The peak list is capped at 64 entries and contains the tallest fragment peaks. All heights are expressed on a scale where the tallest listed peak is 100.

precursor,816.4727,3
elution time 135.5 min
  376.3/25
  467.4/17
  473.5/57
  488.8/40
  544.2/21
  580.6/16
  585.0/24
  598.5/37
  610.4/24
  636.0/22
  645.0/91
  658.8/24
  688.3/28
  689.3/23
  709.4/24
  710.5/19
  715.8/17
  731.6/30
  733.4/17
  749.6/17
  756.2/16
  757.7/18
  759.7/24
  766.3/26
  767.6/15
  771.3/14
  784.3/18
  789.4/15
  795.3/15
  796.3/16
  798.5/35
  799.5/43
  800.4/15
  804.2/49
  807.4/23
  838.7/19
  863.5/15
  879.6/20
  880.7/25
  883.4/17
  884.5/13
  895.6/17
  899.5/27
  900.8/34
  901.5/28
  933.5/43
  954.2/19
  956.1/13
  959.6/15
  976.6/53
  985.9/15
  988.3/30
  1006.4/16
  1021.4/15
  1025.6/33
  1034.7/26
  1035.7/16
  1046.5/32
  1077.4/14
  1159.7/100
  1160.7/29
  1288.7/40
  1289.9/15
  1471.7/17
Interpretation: (tmt)-WLC(cam)PFILPSQPGLVHPK(tmt) - near certain, 99%
Mods: a TMT 6/10/11-plex tag on the N-terminus, carbamidomethylation on C3 and a TMT 6/10/11-plex tag on K17; Calculated monoisotopic mass: 2446.3965 Da; Share of listed intensity explained: 39%; Cleavages seen: 9 of 16; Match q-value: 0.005; Protein: Delta(24)-sterol reductase (DHCR24, Q15392); Position in protein: 411-427; Neutral mass: 2446.396 Da; Peptide ends: one end was not made by the enzyme; Residues the ladder does not order: W1-F5, P8-Q10, G12-L13
Labelled peaks: {"1159.7": "b7", "645.0": "y10^2", "473.5": "y2", "976.6": "y7", "933.5": "b5", "1288.7": "y10", "488.8": "y7^2", "1046.5": "b6", "988.3": "b15^2", "1160.7": "b7 isotope", "376.3": "y1", "610.4": "y3", "709.4": "y4", "879.6": "y6", "1471.7": "b10", "959.6": "y7-NH3", "1289.9": "y10 isotope"}

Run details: Origin (species): Homo sapiens. Recorded for this sample: fraction: 17. Protein cleavage by trypsin. Acquisition: CID on Orbitrap Fusion Lumos. Low-resolution MS/MS; allow 0.5 m/z on fragment masses.